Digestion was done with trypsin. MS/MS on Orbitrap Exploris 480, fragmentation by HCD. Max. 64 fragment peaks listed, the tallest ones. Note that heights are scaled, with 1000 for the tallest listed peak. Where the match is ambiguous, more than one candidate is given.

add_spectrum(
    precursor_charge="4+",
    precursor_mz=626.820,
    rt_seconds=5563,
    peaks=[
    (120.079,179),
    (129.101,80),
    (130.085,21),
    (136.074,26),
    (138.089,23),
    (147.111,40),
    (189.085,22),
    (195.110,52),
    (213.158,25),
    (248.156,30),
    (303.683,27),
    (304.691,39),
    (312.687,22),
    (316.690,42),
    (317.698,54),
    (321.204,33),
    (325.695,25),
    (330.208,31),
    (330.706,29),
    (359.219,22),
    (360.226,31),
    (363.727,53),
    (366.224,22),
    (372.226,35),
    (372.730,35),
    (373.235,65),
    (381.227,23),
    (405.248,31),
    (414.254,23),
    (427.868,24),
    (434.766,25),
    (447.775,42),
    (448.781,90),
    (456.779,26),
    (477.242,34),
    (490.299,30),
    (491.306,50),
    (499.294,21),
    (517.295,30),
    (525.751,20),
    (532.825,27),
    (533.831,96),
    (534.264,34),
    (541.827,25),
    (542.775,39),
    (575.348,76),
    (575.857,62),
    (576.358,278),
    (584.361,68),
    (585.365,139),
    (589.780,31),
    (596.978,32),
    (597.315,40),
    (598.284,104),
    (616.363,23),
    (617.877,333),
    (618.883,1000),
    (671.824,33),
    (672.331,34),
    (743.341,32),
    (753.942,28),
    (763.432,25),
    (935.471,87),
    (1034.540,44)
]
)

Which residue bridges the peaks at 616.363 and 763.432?
Observed difference: 147.069. Matching residue: phenylalanine (F). Residue mass: 147.068.

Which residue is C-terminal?
Lysine (K).

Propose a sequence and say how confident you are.
KYQAHDPLNQFQVGDFVQLEK, 0.99

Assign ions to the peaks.
120.08 immonium F | 598.28 b10++ | 935.47 y8 | 129.10 y1-H2O | 1034.54 y9 | 147.11 y1 | 534.26 b9++ | 477.24 b8++ | 672.33 b11++ M+1 | 671.82 b11++ | 743.34 b6 | 589.78 b10-NH3++ | 517.30 y4 | 136.07 immonium Y | 763.43 y6 | 616.36 y5 | 130.09 y1-NH3 | 525.75 b9-NH3++

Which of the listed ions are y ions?
y1, y4, y5, y6, y8 and y9.

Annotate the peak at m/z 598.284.
The identity of the m/z 598.284 peak is b10++: the first 10 residues (KYQAHDPLNQ), charge 2+.

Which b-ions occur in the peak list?
b6, b8, b9, b10 and b11.

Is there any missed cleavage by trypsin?
1, after K1.